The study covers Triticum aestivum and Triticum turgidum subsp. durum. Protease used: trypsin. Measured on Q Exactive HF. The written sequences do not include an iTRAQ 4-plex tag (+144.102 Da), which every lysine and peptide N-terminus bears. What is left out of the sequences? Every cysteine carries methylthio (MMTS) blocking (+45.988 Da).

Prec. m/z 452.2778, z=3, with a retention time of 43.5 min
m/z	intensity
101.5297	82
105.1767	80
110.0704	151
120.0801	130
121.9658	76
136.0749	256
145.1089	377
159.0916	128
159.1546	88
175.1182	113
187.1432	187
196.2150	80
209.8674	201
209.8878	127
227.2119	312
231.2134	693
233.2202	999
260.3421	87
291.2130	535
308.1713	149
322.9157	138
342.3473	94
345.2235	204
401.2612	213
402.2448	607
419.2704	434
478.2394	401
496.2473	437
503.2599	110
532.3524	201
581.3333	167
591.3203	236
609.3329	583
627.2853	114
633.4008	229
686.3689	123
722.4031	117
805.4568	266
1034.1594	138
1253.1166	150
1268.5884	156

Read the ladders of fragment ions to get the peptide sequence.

The neutral mass calculated from the precursor m/z 452.2778 and charge 3+ is 1353.812 Da.

y series, read from the C-terminus, starting from water plus a proton (19.018):
y1 291.2130: +272.1952 = K(+144.10)
y2 419.2704: +128.0574 = Q
y3 532.3524: +113.0820 = L/I
y4 633.4008: +101.0484 = T
How far from the last y ion to MH+? 721.42 = a gap (residues unknown)

b-ion ladder, read starting at the N-terminus, from a single proton (1.007):
b1 308.1713: +307.1640 = Y with the terminal +144.10
b3 496.2473: +188.0760 = a gap that may be G + M, or S + T (this step gives no order)
b4 609.3329: +113.0856 = L/I

From b 609.3329, y 633.4008 and the neutral mass: 113.09 = L/I

Result: Y[gap 188.0760]LLTLQK, incomplete where a mass is shown. L = Leu or Ile.

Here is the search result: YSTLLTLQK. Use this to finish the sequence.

188.0760 Da is ST, whose residues add up to 188.080.
The whole peptide comes to 1353.811 Da, against 1353.812 measured.

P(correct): 99%
Fragment ions: 136.07 = imm. Y | 145.11 = intact tag | 291.21 = y1 | 308.17 = b1 | 401.26 = y2-H2O | 402.24 = y2-NH3 | 419.27 = y2 | 478.24 = b3-H2O | 496.25 = b3 | 532.35 = y3 | 581.33 = a4 | 591.32 = b4-H2O | 609.33 = b4 | 633.40 = y4 | 805.46 = b6-H2O